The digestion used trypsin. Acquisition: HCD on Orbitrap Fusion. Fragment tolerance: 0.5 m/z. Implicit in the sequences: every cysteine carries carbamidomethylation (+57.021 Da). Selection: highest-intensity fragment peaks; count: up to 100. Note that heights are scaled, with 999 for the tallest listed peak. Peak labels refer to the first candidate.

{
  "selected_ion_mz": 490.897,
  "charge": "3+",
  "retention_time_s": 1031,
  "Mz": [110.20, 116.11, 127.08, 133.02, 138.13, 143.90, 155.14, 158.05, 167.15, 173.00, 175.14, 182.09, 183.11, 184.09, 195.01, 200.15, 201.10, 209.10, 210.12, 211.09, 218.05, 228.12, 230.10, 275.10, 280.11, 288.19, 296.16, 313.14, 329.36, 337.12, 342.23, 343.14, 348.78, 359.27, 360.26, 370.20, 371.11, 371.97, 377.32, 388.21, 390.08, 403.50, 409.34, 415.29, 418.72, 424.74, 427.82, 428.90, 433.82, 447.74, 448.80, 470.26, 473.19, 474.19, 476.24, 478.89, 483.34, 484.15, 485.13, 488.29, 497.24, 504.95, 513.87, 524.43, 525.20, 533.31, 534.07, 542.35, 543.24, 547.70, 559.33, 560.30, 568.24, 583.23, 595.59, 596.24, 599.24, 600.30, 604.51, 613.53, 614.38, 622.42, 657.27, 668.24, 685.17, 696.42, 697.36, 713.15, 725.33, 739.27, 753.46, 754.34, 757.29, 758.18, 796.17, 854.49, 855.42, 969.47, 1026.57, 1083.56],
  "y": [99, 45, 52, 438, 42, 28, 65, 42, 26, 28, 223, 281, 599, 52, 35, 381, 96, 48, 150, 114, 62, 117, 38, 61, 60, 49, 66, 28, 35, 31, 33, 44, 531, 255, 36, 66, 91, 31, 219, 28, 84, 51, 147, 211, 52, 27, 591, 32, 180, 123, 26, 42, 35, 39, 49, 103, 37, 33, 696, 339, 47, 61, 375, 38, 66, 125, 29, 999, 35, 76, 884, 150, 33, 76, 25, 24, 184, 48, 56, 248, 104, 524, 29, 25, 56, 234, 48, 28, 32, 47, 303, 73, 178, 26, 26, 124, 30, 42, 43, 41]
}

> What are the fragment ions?
175.14,y(1)
288.19,y(2)
359.27,y(3)
488.29,y(4)
559.33,y(5)
696.42,y(6)
348.78,y(6)++
753.46,y(7)
377.32,y(7)++
854.49,y(8)
427.82,y(8)++
969.47,y(9)
1026.57,y(10)
513.87,y(10)++
1083.56,y(11)
542.35,y(11)++
622.42,y(12)++
415.29,y(12)+++
228.12,b(2)
470.26,y(4)-H2O
533.31,y(11)-H2O++
613.53,y(12)-H2O++
210.12,b(2)-H2O
370.20,b(3)-H2O
371.11,b(3)-NH3
599.24,b(6)-H2O
757.29,b(8)-H2O
447.74,b(9)-H2O++
200.15,a(2)
110.20,imm H
371.97,b(3)-NH3 iso1
560.30,y(5) iso1
697.36,y(6) iso1
754.34,y(7) iso1
758.18,b(8)-H2O iso1
855.42,y(8) iso1

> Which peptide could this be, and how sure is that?
QVCGGDTGHAEAIR [0.99]

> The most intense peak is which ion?
What appears at m/z 542.35 is y(11)++, namely the last 11 residues (GGDTGHAEAIR), charge 2+.

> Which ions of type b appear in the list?
b2.